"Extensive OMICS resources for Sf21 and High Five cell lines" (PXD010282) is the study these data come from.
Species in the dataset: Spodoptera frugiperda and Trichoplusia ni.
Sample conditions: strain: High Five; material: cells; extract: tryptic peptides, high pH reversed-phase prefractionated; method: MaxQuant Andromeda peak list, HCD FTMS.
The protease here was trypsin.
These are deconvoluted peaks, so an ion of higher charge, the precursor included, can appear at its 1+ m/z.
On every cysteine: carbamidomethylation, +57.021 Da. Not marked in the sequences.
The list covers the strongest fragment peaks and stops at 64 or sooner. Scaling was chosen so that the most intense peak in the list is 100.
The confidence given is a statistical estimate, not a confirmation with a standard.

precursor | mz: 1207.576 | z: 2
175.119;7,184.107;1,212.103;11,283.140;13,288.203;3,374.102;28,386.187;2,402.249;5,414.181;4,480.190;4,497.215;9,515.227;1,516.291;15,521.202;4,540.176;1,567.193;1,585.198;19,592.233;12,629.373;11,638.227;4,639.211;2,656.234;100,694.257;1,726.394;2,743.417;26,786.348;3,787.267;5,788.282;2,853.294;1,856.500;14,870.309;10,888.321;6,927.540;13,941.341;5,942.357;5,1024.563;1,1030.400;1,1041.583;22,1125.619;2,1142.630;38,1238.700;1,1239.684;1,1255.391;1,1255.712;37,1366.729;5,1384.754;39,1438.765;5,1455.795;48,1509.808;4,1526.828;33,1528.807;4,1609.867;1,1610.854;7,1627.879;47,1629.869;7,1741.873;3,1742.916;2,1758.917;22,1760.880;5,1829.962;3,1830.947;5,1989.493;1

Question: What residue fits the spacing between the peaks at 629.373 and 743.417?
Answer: With a residue mass of 114.043, asparagine (N) matches the gap of 114.044.

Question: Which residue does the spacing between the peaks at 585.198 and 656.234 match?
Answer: The residue matching the gap of 71.036 is alanine (A), residue mass 71.037.

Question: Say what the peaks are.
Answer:
mz,ion
175.119,y1 +R
288.203,y2 +L
402.249,y3 +N
516.291,y4 +N
629.373,y5 +L
743.417,y6 +N
856.500,y7 +L
927.540,y8 +A
1041.583,y9 +N
1142.630,y10 +T
1255.712,y11 +L
1384.754,y12 +E
1455.795,y13 +A
1526.828,y14 +A
1627.879,y15 +T
1758.917,y16 +M
1829.962,y17 +A
374.102,b3 +(-17.03)-QDM(+15.99)
585.198,b5 +PN
656.234,b6 +A
888.321,b8 +MT
1030.400,b10 +AA
726.394,y6-NH3
1024.563,y9-NH3
1438.765,y13-NH3
1509.808,y14-NH3
1609.867,y15-H2O
1610.854,y15-NH3
521.202,b5-CH4SO
567.193,b5-H2O
592.233,b6-CH4SO
638.227,b6-H2O
639.211,b6-NH3
870.309,b8-H2O
184.107,int(PN-CO)
212.103,int(PN)
283.140,int(PNA)
414.181,int(PNAM)
515.227,int(PNAMT)

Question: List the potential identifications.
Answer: (-17.03)-QDM(+15.99)PNAMTAAELTNALNLNNLR (0.99)